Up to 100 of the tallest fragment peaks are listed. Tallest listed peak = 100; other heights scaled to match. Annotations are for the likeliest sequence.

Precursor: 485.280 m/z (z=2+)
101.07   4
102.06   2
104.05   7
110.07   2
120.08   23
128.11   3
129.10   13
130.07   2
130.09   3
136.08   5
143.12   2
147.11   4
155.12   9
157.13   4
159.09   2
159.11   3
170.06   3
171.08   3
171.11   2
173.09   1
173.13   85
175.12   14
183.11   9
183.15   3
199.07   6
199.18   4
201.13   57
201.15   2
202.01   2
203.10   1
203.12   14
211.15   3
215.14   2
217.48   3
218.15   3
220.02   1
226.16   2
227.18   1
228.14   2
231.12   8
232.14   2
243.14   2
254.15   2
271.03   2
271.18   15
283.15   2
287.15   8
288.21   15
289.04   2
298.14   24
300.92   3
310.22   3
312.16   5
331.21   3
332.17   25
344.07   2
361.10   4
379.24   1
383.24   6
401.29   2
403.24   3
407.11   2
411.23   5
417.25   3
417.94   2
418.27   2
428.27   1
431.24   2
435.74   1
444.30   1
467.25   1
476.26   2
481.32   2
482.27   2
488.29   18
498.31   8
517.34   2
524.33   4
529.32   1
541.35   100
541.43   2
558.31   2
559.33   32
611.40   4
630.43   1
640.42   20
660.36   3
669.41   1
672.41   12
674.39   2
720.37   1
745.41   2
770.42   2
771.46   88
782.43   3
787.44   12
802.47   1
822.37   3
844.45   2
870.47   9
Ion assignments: no assignments
ID: no peptide assigned

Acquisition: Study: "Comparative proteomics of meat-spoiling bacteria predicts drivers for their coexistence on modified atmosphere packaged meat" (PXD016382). Sample conditions: material: bacterial cells; medium: meat simulation medium; time: exponential growth phase. The sample was digested using trypsin. Instrument used: Q Exactive HF-X. Fragmentation used: HCD.